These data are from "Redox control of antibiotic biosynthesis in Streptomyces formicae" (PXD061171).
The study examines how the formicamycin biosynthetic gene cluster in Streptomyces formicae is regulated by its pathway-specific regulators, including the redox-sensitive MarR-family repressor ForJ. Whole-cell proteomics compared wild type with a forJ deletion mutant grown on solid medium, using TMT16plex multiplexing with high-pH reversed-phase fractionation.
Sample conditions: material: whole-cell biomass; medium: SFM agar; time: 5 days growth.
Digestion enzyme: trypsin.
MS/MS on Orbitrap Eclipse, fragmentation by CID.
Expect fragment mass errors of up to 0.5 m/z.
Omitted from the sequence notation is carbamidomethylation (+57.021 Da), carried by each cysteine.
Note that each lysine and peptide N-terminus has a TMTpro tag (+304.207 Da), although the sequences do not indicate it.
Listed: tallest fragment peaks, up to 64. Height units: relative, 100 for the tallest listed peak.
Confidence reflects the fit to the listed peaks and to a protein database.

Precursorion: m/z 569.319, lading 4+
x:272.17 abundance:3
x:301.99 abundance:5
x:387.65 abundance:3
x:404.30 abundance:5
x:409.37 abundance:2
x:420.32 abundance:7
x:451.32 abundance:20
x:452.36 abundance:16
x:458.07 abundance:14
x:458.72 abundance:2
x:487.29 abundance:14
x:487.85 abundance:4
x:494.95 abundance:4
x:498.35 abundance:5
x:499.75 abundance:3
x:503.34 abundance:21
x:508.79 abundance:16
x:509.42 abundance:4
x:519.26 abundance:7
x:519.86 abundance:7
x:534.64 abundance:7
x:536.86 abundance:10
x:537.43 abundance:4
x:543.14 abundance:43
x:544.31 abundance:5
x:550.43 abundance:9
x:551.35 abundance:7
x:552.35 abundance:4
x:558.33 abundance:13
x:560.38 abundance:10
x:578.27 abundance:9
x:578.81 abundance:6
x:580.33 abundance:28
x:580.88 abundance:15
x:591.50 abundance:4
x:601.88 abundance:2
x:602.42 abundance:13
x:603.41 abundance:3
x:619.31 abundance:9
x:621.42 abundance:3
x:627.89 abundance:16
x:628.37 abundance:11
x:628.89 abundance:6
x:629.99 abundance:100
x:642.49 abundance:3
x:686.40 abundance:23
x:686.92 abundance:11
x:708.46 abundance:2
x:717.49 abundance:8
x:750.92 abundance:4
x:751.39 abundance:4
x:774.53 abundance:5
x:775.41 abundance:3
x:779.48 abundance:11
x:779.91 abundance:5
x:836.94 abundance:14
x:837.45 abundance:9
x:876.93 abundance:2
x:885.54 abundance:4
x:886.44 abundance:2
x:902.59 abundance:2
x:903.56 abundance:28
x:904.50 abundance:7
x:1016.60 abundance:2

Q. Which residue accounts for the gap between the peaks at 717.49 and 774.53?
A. Here the gap is 57.04, a match for glycine (G) with its residue mass of 57.02.

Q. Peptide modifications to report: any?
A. Modifications to report: none.

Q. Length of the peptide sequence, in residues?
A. 19 amino acid residues.

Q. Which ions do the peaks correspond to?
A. 272.17: y2 | 409.37: y3 | 708.46: y6 | 779.48: y7 | 487.29: y9 2+ | 536.86: y10 2+ | 580.33: y11 2+ | 629.99: y12 2+ | 686.40: y13 2+ | 458.07: y13 3+ | 750.92: y14 2+ | 836.94: y16 2+ | 404.30: b1 | 503.34: b2 | 602.42: b3 | 717.49: b4 | 774.53: b5 | 903.56: b6 | 1016.60: b7 | 601.88: b9 2+ | 885.54: b6-H2O | 558.33: y16 3+ or b8 2+ | 603.41: b3 isotope | 775.41: b5 isotope | 904.50: b6 isotope

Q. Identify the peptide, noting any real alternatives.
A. {"VVVDGEIVSVGHAGELHPR": 0.99}

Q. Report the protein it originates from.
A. Phenylalanine--tRNA ligase beta subunit (pheT, A0A291Q3X9), residues 689 to 707.

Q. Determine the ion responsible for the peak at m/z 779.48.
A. Identity of m/z 779.48: y7 - the last 7 residues (AGELHPR), charge 1+.

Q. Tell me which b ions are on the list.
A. b1, b2, b3, b4, b5, b6, b7 and b9.